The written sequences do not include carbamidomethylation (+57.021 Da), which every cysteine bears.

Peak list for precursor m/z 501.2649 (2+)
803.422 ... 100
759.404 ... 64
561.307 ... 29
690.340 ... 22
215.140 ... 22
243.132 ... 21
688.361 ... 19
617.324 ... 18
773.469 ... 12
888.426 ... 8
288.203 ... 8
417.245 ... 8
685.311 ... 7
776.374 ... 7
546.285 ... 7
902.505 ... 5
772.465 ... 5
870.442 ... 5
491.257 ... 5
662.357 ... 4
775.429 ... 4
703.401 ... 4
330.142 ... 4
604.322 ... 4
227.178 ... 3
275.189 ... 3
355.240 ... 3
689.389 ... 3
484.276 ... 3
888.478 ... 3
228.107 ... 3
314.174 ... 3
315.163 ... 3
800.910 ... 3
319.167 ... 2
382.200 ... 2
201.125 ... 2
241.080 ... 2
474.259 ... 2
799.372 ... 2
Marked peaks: y2 288.203, y3 417.245, y4 546.285, y5 617.324, y6 688.361, y7 759.404, y8 888.426, b2 243.132, b3 314.174, y8-H2O 870.442, a2 215.140
Candidate peptides:
1. LEAAAEELR (confident, 99%)
Share of listed intensity explained: 42%; Cleavages seen: 7 of 8; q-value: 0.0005; Protein match: Peroxisomal trans-2-enoyl-CoA reductase (pecr, A0A8K9X9I2); Protein positions: 51-59; Species: Oncorhynchus mykiss; Precursor neutral mass: 1000.515 Da

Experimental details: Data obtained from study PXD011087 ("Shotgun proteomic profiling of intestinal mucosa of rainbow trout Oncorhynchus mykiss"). The sample was sourced from Oncorhynchus mykiss. The sample: material: posterior intestinal mucosa; treatment: Yersinia ruckeri biotype 1 (CSF007-82) bath exposure; time: 3 days post exposure; extract: FASP tryptic digest. Proteins were proteolysed with trypsin. Mass spectrometer used: TripleTOF 5600.